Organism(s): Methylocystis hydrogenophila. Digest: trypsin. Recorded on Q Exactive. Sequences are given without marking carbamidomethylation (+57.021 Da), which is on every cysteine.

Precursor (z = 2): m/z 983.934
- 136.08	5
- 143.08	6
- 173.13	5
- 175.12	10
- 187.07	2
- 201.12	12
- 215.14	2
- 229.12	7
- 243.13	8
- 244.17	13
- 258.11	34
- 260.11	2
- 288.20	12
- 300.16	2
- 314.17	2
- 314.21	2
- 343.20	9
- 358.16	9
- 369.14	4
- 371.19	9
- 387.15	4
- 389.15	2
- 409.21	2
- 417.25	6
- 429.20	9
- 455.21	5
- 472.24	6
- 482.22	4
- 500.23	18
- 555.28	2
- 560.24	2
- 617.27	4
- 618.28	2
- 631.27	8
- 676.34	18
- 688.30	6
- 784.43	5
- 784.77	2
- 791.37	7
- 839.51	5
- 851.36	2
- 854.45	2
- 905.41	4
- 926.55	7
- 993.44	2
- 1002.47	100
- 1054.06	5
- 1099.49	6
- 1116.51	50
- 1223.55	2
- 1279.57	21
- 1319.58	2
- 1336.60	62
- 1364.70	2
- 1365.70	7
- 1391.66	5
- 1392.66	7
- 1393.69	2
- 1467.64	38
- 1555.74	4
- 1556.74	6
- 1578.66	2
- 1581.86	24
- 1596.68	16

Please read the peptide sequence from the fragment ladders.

Precursor m/z 983.934 at 2+ works out to 1965.853 Da neutral mass.

The y series is read from the C-terminus and starts from water plus a proton (19.018):
y1 175.12: +156.10 = R
y2 288.20: +113.08 = L/I
y3 417.25: +129.05 = E
y5 676.34: +259.09 = a gap consistent with C(+57.02) + V, or M + Q
y6 791.37: +115.03 = D
y7 905.41: +114.04 = N
y8 1002.47: +97.06 = P
y9 1116.51: +114.04 = N
y10 1279.57: +163.06 = Y
y11 1336.60: +57.03 = G
y12 1467.64: +131.04 = M
y13 1596.68: +129.04 = E
Beyond the last y ion, up to the whole peptide (MH+): 370.18 = an open gap

b series, read from the N-terminus, beginning at a proton (1.007):
b2 143.08: +142.07 = a mass that would fit A + A
b3 258.11: +115.03 = D
b4 371.19: +113.08 = L/I
b5 500.23: +129.04 = E
b6 631.27: +131.04 = M
b7 688.30: +57.03 = G
b8 851.36: +163.06 = Y

The steps fix [gap 142.07]DLEMGYNPND[gap 259.09]ELR, where a mass stands for residues that they leave open. Each L may be isoleucine.

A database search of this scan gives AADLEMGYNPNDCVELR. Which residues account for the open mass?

142.07 = AA (calculated 142.074)
259.09 = C(cam)V (calculated 259.099)
Its calculated mass is 1965.856 Da, and the precursor gives 1965.853.

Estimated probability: 99%
Peak annotations: {"175.12": "y1", "288.20": "y2", "417.25": "y3", "676.34": "y5", "791.37": "y6", "905.41": "y7", "1002.47": "y8", "1116.51": "y9", "1279.57": "y10", "1336.60": "y11", "1467.64": "y12", "1596.68": "y13", "143.08": "b2", "258.11": "b3", "371.19": "b4", "500.23": "b5", "631.27": "b6", "688.30": "b7", "851.36": "b8", "1099.49": "y9-NH3", "1578.66": "y13-H2O", "482.22": "b5-H2O", "343.20": "a4", "472.24": "a5", "187.07": "int(AD)", "201.12": "int(DL-CO)", "215.14": "int(LE-CO)", "229.12": "int(DL)", "243.13": "int(LE)", "260.11": "int(CV)", "300.16": "int(ADL)", "358.16": "int(DLE)", "389.15": "int(CVE)", "429.20": "int(ADLE)", "136.08": "immonium Y"}